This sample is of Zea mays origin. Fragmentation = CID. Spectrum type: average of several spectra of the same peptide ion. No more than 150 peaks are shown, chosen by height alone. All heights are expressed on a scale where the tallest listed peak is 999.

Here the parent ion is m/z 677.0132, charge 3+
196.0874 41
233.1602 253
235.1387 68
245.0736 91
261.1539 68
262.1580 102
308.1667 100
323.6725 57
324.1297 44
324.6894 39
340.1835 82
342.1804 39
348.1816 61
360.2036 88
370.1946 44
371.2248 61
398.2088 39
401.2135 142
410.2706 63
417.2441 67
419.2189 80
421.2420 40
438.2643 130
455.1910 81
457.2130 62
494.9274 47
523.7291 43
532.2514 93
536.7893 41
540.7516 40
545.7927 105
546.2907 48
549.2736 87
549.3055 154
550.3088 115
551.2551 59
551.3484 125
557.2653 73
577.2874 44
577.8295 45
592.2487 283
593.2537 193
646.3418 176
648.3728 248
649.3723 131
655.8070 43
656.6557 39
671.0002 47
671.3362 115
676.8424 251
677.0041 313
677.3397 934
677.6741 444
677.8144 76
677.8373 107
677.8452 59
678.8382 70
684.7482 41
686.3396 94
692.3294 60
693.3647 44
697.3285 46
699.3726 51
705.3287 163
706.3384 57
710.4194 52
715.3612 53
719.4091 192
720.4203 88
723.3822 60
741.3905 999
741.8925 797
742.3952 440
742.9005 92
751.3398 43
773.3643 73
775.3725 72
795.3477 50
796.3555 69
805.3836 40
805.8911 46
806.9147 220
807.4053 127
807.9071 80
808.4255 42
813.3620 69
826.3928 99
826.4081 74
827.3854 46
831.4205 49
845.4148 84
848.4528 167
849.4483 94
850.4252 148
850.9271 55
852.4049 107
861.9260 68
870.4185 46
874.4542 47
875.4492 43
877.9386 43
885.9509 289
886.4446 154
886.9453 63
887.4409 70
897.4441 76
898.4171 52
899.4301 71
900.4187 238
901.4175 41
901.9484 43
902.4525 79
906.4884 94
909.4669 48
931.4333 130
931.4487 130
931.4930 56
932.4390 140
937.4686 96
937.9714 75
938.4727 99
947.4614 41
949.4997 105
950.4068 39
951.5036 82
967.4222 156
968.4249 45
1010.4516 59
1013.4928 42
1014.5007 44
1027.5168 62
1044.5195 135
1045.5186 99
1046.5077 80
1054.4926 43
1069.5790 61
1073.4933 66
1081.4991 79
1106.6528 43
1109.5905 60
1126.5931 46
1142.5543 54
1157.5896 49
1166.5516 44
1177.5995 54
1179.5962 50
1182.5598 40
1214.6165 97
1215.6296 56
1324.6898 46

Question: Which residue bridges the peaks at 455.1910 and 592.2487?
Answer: With a residue mass of 137.0589, histidine (H) matches the gap of 137.0577.

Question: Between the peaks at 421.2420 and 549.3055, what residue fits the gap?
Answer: Spacing 128.0635 -> glutamine (Q), residue mass 128.0586.

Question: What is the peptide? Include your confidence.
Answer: HGLLQVAETLDFLHNNAH
Estimated confidence: firm

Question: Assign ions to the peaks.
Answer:
455.1910 → y4
592.2487 → y5
705.3287 → y6
852.4049 → y7
967.4222 → y8
540.7516 → y9(2+)
655.8070 → y11(2+)
308.1667 → b3
421.2420 → b4
549.3055 → b5
648.3728 → b6
324.6894 → b6(2+)
719.4091 → b7
360.2036 → b7(2+)
848.4528 → b8
949.4997 → b9
1177.5995 → b11
1324.6898 → b12
901.9484 → b16(2+)
937.4686 → b17(2+)
324.1297 → y3-NH3
950.4068 → y8-NH3
532.2514 → y9-NH3(2+)
796.3555 → y14-NH3(2+)
831.4205 → b8-NH3
931.4930 → b9-H2O
671.0002 → prec-H2O(3+)
671.3362 → prec-NH3(3+)
677.0041 → prec(3+)
398.2088 → internal FLH
550.3088 → b5 M+1
593.2537 → y5 M+1
649.3723 → b6 M+1
706.3384 → y6 M+1
720.4203 → b7 M+1
849.4483 → b8 M+1
902.4525 → b16(2+) M+1
937.9714 → b17(2+) M+1
938.4727 → b17(2+) M+2
968.4249 → y8 M+1